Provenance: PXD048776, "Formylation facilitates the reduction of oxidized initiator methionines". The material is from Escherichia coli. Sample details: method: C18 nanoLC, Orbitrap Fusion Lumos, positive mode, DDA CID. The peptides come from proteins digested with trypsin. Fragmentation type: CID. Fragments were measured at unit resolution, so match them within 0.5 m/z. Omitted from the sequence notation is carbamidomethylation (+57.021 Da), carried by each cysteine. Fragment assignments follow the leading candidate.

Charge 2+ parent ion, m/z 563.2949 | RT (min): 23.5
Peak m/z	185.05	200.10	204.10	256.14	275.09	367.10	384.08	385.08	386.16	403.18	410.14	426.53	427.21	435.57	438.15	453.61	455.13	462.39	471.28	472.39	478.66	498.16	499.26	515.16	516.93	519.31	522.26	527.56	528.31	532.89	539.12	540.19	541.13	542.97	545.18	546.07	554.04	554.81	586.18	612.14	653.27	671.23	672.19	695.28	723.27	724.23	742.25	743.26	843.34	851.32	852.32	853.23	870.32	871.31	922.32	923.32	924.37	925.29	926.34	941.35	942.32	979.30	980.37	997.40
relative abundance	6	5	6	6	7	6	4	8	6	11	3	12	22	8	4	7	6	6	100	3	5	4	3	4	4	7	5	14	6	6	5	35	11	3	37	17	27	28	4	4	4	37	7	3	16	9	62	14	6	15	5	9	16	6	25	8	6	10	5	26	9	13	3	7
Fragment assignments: y9 2+ (471.28); y7 (742.25); y6 (671.23); y5 (540.19); precursor-H2O 2+ (554.04); y9 (941.35); b9 (922.32); a5 (427.21); b7 (723.27); y8 (870.32); b8 (851.32); y7 M+1 (743.26); b10 (979.30); y5 M+1 (541.13); y4 (403.18); y9 M+1 (942.32); y8-NH3 (853.23); b7 M+1 (724.23); y4-H2O (385.08); b9 M+1 (923.32); y6 M+1 (672.19); y3 (275.09); b2 (185.05); y8 M+1 (871.31); b5 (455.13); b3 (256.14); y2 (204.10); b4-NH3 (367.10); b6 (586.18); b4 (384.08); y6-H2O (653.27); b5-NH3 (438.15); b10 M+1 (980.37); a7 (695.28)
What it could be:
  ALAQAMHQAGK	0.99
Modified residues: none
Mass error: -0.7 ppm
Explained intensity: 70%
Bonds covered: 9 of 10
From protein: Glyoxalase ElbB (elbB, P0ABU5)
Taxon: Escherichia coli
Measured neutral mass: 1124.575 Da
Stretches of unproven order: A1-L2